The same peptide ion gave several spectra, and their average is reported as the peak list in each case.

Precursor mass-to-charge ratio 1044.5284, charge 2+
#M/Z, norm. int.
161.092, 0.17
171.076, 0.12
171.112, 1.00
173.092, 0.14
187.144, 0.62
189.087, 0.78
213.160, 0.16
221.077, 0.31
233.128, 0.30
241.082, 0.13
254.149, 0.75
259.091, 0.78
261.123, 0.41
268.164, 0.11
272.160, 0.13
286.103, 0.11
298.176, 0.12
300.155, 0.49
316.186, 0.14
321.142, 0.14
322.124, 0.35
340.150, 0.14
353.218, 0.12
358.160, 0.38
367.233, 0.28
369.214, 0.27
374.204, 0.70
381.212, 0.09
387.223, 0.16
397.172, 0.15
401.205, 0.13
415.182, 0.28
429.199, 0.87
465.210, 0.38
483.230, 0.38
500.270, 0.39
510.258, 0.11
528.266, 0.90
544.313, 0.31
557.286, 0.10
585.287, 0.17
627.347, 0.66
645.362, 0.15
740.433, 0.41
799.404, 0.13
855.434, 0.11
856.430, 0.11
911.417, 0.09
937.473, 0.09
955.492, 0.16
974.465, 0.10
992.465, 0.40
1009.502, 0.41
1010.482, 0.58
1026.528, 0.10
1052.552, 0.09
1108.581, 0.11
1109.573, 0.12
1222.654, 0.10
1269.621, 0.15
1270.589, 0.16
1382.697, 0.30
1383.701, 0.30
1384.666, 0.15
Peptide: GIEEVGPNNVPYIVATITSN[Deamidated]
Conf.: 65%
Lower-ranked matches: GIEEVGPNN[Deamidated]VPYIVATITSN - 20%; GIEEVGPN[Deamidated]NVPYIVATITSN - 10%
Localization is not certain.
Protein: Tryptophanase (tnaA, P0A853); Species: Escherichia coli
Fragment matches (best match): b2 at 171.112 | b5 at 528.266 | b4 at 429.199 | VGP internal at 254.149 | PYI internal at 374.204 | b3 at 300.155 | b10 at 1009.502 | b10-NH3 at 992.465 | a5 at 500.270 | EEV internal at 358.160 | y3 at 322.124 | PYIVA internal at 544.313 | y2 at 221.077 | b13 iso1 at 1383.701 | b13 at 1382.697 | EEVG internal at 415.182 | b6 at 585.287 | ATIT internal at 387.223 | b12 at 1269.621 | PYIVAT internal at 645.362 | EEV-H2O internal at 340.150 | TIT internal at 316.186 | a3 at 272.160 | a4 at 401.205 | TIT-H2O internal at 298.176 | b5-H2O at 510.258 | a6 at 557.286

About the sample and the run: Species of origin: Escherichia coli. MS2 fragmentation method: HCD.